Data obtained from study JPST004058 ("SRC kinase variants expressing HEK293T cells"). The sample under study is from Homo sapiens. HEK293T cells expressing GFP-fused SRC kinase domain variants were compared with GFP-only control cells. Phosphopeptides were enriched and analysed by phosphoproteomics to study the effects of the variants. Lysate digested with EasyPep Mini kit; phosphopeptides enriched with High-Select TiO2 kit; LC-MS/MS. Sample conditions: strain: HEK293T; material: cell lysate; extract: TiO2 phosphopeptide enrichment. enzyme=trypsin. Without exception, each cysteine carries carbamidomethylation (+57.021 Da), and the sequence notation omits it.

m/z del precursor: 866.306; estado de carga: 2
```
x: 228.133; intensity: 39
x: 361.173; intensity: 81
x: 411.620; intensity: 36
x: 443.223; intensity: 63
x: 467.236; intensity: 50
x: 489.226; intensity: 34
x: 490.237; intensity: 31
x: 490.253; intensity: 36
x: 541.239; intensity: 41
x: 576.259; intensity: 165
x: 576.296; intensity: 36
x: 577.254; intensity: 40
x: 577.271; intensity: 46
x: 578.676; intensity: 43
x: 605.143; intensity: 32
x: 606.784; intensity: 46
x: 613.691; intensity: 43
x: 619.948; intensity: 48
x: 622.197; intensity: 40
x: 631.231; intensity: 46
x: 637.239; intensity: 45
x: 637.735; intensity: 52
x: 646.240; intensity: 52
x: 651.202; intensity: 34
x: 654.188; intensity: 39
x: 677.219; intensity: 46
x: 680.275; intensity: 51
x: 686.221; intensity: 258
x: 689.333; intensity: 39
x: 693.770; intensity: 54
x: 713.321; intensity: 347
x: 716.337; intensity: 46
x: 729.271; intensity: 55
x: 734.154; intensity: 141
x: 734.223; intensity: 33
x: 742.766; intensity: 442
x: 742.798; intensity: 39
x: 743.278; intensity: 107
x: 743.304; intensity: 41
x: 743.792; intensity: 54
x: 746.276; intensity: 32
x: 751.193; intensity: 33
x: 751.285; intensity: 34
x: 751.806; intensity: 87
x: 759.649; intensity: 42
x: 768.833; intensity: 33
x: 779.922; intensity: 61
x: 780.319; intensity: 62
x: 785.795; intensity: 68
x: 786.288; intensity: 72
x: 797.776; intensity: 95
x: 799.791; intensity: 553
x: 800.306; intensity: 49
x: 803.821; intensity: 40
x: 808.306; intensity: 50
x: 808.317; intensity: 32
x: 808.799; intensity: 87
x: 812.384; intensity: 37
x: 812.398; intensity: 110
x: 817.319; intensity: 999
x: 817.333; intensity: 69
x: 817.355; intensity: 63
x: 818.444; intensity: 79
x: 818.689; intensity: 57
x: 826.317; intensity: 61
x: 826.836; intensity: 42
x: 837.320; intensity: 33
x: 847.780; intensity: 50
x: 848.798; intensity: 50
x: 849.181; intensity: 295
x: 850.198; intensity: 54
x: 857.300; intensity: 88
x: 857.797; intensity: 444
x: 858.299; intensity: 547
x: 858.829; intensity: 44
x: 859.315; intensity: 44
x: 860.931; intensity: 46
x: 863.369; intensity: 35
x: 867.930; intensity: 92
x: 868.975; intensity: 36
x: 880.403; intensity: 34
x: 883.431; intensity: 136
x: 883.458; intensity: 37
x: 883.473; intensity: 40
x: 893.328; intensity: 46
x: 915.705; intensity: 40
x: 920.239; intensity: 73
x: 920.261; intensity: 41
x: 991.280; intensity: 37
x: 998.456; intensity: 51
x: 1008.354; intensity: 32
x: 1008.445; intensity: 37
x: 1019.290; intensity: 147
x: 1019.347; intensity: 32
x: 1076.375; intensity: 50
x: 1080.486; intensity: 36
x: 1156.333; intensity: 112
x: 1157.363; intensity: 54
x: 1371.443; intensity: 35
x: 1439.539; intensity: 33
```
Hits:
#1 HGS(ph)Y(ph)EDAVHSGALND [0.99]
Modified residues: phosphorylation on S3 and phosphorylation on Y4
Formula: C65H96N20O32P2
Explained intensity: 62%
Bond coverage: 10 of 14
From protein: T-complex protein 1 subunit alpha (TCP1, P17987)
Protein positions: 542-556
Organism: Homo sapiens
Precursor neutral mass: 1730.597 Da
Fragment assignments: p-98(2+) at 817.319 | b14(2+) at 799.791 | p-17(2+) iso1 at 858.299 | p-17(2+) at 857.797 | b13(2+) at 742.766 | y7 at 713.321 | b6 at 849.181 | b12(2+) at 686.221 | y6 at 576.259 | b8 at 1019.290 | b5 at 734.154 | y9 at 883.431 | b9 at 1156.333 | y14(2+) at 797.776 | p-18(2+) at 857.300 | y3 at 361.173 | b7 at 920.239 | b13-98(2+) at 693.770 | b12-98(2+) iso1 at 637.735 | y10 at 998.456 | b12-18(2+) at 677.219 | b12-98(2+) at 637.239 | b9(2+) at 578.676 | b10(2+) at 622.197 | internal-LN at 228.133 | y8 at 812.384 | b7-98(2+) at 411.620 | b12 at 1371.443 | y5 at 489.226 | y13-98 at 1439.539